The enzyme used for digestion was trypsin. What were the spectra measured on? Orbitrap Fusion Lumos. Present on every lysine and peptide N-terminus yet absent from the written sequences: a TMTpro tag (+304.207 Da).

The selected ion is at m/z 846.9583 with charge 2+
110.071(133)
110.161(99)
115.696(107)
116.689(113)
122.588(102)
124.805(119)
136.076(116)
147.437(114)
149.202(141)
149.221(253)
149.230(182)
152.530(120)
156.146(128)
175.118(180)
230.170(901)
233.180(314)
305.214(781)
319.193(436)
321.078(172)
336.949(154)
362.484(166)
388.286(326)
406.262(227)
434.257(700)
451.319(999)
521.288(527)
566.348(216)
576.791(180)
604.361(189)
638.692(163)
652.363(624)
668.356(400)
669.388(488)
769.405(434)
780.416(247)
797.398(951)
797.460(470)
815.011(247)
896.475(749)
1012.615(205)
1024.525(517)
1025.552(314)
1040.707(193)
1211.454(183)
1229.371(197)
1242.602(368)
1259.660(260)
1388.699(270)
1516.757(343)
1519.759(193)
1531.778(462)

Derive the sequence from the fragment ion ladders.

A precursor at m/z 846.9583 with charge 2+ means a neutral mass of 1691.902 Da.

From the C-terminus, the y series, with water plus one proton (19.018) as its origin:
y1 451.319: +432.301 = K(+304.21)
y ion 669.388: +218.069 = perhaps A + M(+15.99), or M + S (order unknown)
y ion 1025.552: +356.164 = an unresolved gap
y ion 1259.660: +234.108 = perhaps A + Y, or F + S, or H + P (order unknown)
MH+ - last y ion: 433.25 = E with the terminal +304.21

b ladder, read from the N-terminal end, beginning with a proton (1.007):
b1 434.257: +433.250 = E with the terminal +304.21
b2 521.288: +87.031 = S
b3 668.356: +147.068 = F
b4 797.398: +129.042 = E
b5 896.475: +99.077 = V
b6 1024.525: +128.050 = Q
b ion 1242.602: +218.077 = perhaps A + M(+15.99), or M + S (order unknown)
From the final b ion to the whole peptide (MH+ minus water): 432.30 = K(+304.21)

These singly charged ions give only part of the sequence: ESFEVQ<218.077>K.

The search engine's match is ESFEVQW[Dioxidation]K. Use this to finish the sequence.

The gap of 218.077 is W[Dioxidation], calculated 218.069.
Its calculated mass is 1691.902 Da, and the precursor gives 1691.902.

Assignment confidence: probable, 90%
Fragment ions: intact tag 305.21; a1 406.26; b1 434.26; y1 451.32; b2 521.29; y2-NH3 652.36; b3 668.36; y2 669.39; a4 769.41; y3-NH3 780.42; b4 797.40; b5 896.48; b6 1024.53; y5 1025.55; b7 1242.60; y7 1259.66